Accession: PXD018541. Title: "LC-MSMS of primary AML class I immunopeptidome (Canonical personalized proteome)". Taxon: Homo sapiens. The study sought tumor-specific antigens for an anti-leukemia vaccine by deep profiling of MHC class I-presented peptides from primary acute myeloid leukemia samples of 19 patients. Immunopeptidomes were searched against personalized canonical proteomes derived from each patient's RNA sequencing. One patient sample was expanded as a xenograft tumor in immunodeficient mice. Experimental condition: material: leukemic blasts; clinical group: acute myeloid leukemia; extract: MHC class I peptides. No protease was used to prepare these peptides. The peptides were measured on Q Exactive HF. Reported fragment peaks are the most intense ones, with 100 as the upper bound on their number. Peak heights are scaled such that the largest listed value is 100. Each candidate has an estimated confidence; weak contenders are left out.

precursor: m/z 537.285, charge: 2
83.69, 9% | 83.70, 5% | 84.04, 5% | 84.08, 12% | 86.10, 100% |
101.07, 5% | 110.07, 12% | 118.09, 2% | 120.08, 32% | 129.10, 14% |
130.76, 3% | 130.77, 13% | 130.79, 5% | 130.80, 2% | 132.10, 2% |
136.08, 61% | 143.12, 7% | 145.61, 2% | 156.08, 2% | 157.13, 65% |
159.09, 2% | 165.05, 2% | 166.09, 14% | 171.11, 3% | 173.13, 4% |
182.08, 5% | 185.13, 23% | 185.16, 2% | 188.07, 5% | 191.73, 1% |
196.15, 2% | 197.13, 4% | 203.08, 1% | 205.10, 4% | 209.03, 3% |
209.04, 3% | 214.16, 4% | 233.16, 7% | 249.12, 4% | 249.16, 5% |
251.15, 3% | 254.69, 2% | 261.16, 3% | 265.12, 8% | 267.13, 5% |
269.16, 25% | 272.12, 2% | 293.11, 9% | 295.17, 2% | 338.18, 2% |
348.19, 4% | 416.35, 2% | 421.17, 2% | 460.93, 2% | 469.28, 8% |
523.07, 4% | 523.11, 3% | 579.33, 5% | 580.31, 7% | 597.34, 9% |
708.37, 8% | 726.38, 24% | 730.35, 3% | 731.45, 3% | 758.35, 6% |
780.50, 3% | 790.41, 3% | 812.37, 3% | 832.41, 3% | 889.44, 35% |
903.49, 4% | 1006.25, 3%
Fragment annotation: 84.04: imm E-H2O, 86.10: imm L/I, 101.07: imm Q, 110.07: imm H, 132.10: y1, 136.08: imm Y, 157.13: a2, 185.13: b2, 251.15: y2-H2O, 265.12: int YE-CO, 269.16: y2, 293.11: int YE, 338.18: int SLH, 348.19: b3, 421.17: int YEQ, 469.28: y4, 579.33: y5-H2O, 580.31: y5-NH3, 597.34: y5, 708.37: y6-H2O, 726.38: y6, 889.44: y7
Proposed sequence: ALYEQSLHI (near certain, 99%)
Elemental formula: C49H76N12O15
Cleavages seen: 6 of 8
Protein match: COP9 signalosome complex subunit 2 (COPS2, P61201)
Position in protein: 216-224
Species: Homo sapiens
Observed mass: 1072.555 Da